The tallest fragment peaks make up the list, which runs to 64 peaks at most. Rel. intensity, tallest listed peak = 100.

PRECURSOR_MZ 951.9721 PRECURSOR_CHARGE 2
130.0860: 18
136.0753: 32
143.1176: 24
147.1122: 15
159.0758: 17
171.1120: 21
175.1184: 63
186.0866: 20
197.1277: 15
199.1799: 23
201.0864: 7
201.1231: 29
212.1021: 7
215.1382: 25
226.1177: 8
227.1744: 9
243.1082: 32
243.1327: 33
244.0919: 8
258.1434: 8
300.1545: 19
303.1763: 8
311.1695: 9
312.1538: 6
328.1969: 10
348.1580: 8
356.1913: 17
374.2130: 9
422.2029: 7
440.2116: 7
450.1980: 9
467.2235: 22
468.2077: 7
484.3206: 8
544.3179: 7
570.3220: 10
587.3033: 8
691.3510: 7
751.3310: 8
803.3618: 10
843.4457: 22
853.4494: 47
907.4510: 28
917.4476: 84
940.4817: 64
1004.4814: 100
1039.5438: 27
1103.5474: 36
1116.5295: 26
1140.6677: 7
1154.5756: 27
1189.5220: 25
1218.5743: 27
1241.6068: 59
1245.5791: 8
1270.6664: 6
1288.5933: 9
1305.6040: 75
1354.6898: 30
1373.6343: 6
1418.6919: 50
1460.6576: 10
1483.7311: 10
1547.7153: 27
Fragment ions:
ion	m/z
y1 +R	175.1184
y2 +Q	303.1763
y3 +A	374.2130
y5 +GL	544.3179
y6 +M[Oxidation]	691.3510
y8 +PE	917.4476
y9 +S	1004.4814
y10 +V	1103.5474
y11 +D	1218.5743
y12 +S	1305.6040
y13 +L	1418.6919
b2 +GQ	186.0866
b3 +G	243.1082
b4 +L	356.1913
y7-NH3	803.3618
y8-CH4SO	853.4494
y9-CH4SO	940.4817
y10-CH4SO	1039.5438
y11-CH4SO	1154.5756
y12-CH4SO	1241.6068
y13-CH4SO	1354.6898
y14-CH4SO	1483.7311
b5-H2O	467.2235
b5-NH3	468.2077
a4	328.1969
internal GL-CO	143.1176
internal GL	171.1120
internal LS	201.1231
internal LE-CO	215.1382
internal LE	243.1327
internal GLE	300.1545
Interpretation: GQGLELSDVSPEM[Oxidation]GLAQR (0.90)
Modified residues: oxidation on M13
Monoisotopic mass: 1901.9153 Da
Share of listed intensity explained: 70%
Cleavages seen: 14 of 17
Measured neutral mass: 1901.930 Da
Residues the ladder does not order: G1-Q2, P11-E12, G14-L15

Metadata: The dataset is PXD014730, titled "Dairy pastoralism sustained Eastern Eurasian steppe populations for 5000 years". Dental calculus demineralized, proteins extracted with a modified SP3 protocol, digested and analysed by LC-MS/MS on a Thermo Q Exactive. Sample conditions: organism: Homo sapiens (ancient); material: dental calculus; extract: demineralized, SP3 protein extraction. Peptides were produced with trypsin as the protease. Instrument of acquisition: Q Exactive.